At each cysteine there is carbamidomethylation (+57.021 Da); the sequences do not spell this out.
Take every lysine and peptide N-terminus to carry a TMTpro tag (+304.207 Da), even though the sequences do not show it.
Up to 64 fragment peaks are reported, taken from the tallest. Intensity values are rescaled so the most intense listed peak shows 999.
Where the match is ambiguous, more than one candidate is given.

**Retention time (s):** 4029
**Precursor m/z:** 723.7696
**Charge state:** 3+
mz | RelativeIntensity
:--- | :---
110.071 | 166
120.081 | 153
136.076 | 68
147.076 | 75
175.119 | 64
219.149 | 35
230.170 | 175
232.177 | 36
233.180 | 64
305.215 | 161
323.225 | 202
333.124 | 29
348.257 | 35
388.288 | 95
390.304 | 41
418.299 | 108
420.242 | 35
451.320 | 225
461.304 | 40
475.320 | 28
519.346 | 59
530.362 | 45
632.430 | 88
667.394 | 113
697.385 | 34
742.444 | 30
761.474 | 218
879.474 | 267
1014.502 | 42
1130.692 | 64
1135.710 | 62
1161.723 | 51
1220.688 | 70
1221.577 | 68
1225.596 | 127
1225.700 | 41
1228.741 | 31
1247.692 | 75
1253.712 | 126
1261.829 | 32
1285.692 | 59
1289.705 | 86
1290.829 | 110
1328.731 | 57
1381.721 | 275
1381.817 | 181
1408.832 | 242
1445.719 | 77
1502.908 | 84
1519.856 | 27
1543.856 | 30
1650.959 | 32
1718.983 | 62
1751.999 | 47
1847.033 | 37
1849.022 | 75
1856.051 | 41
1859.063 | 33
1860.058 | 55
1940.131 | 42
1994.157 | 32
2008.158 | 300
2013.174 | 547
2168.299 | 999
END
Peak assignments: y1 (451.320) | y3 (667.394) | y5 (879.474) | y7 (1408.832) | y9 (1650.959) | y10 (1751.999) | b1 (418.299) | b2 (519.346) | b3 (632.430) | b4 (761.474) | b6 (1290.829) | b8 (1502.908) | b10 (1718.983) | y8-H2O (1519.856) | a1 (390.304) | internal PKPD (742.444) | cleaved tag (305.215)
Call: LTLEPKPDTDK - firm, 99%
Mods: only the fixed ones | Formula: C79[13C]21H168N16[15N]6O29 | Theoretical neutral mass: 2168.2874 Da | Share of listed intensity explained: 27% | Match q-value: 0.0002 | Protein: non-specific serine/threonine protein kinase (Ttbk2, A0A8I6AER0) | Residues: 524-534 | Organism: Rattus norvegicus | Order not fixed by the main ion series: P5-K6, P7-D8, T9-D10

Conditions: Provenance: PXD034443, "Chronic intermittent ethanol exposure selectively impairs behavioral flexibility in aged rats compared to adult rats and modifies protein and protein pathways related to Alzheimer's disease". The sample under study is from Rattus norvegicus. Recorded for this sample: material: hippocampus; time: young adult (8 weeks old at start); tmt mix: ethanol gavage and water gavage rats; fraction: 8. Protein cleavage by trypsin. MS instrument: Q Exactive HF.